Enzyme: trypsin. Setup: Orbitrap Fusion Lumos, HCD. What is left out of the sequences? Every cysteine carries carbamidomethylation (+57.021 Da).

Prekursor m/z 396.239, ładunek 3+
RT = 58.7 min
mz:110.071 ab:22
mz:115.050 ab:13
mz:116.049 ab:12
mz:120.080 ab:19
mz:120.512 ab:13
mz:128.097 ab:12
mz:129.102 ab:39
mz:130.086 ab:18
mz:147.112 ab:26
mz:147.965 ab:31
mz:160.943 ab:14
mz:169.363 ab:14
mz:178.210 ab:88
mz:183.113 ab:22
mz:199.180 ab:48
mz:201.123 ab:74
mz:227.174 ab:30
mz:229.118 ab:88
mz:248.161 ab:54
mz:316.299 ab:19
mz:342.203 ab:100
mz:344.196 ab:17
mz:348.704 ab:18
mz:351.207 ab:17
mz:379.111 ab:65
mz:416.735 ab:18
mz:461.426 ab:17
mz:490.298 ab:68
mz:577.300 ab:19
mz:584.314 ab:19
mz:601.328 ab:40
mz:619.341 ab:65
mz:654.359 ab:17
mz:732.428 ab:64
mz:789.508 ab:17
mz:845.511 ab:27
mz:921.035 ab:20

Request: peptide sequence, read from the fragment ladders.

Given a precursor m/z of 396.239 and a charge of 3+, the neutral mass equals 1185.695 Da.

The y series is read from the C-terminus and starts from water plus a proton (19.018):
y1 147.112: +128.094 = K
y2 248.161: +101.049 = T
y? 490.298: +242.137 = maybe E + L/I, or K + N; order not shown
y? 619.341: +129.043 = E
y? 732.428: +113.087 = L/I
y? 845.511: +113.083 = L/I
From: last y ion; to: whole peptide (MH+); difference: 341.19 = a gap of unknown composition

The b series is read from the N-terminus and starts from a proton (1.007):
b2 229.118: +228.111 = maybe D + L/I, or E + V, or M + P; order not shown
b3 342.203: +113.085 = L/I

Reading, N- to C-terminus: <gap 228.111>LLLE<gap 242.137>TK (unresolved stretches are given as masses). Leu and Ile weigh the same, so both are written L.

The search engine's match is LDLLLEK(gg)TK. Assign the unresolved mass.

228.111 Da is LD, whose residues add up to 228.111.
242.137 Da is K(gg), whose residues add up to 242.138.
The whole peptide comes to 1185.697 Da, against 1185.695 measured.

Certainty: 99%
Annotation:
b(3)	342.203
b(2)	229.118
a(2)	201.123
y(3)	490.298
y(4)	619.341
y(5)	732.428
y(2)	248.161
internal LL-CO	199.180
y(4)-H2O	601.328
y(1)-H2O	129.102
internal LL	227.174
y(6)	845.511
y(1)	147.112
y(1)-NH3	130.086